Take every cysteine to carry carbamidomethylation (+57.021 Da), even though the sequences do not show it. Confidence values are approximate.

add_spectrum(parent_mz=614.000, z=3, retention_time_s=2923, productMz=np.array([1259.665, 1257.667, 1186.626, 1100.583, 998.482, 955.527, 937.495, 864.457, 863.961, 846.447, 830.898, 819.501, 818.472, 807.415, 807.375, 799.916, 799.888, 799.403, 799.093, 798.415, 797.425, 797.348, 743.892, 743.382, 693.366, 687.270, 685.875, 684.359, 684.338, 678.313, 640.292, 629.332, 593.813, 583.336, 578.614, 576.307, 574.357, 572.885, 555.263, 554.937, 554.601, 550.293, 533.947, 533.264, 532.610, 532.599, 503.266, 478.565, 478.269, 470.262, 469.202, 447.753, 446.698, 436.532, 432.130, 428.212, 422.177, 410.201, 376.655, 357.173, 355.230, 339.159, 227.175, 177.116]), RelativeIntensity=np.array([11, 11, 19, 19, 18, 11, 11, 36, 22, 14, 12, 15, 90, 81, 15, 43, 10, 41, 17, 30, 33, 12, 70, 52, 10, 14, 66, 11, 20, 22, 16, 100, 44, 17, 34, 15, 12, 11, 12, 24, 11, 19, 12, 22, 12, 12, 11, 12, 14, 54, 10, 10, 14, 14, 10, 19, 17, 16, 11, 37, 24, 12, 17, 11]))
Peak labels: 574.357 -> y(5), 818.472 -> y(7), 955.527 -> y(8), 478.269 -> y(8)^2+, 550.293 -> y(10)^2+, 1186.626 -> y(11), 593.813 -> y(11)^2+, 1257.667 -> y(12), 629.332 -> y(12)^2+, 685.875 -> y(13)^2+, 743.382 -> y(14)^2+, 807.415 -> y(15)^2+, 863.961 -> y(16)^2+, 576.307 -> y(16)^3+, 227.175 -> b(2), 355.230 -> b(3), 470.262 -> b(4), 583.336 -> b(5), 798.415 -> y(15)-H2O^2+, 428.212 -> int QDIA, 864.457 -> y(16)^2+ M+1
Interpretation: ILQDIASGSHPFSQVLK, firm, 99%
Mods: none
Theoretical neutral mass: 1838.9890 Da
Backbone bonds with an ion: 10 of 16
Protein match: NADH-ubiquinone oxidoreductase 75 kDa subunit, mitochondrial (NDUFS1, P28331)
Neutral mass: 1838.978 Da

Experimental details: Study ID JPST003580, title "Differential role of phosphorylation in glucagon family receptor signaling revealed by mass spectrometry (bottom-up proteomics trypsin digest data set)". The specimen is from Homo sapiens. Sample conditions: strain: FreeStyle 293-F; material: cells; treatment: vehicle (DMSO); time: 10 min. Proteins were digested with trypsin.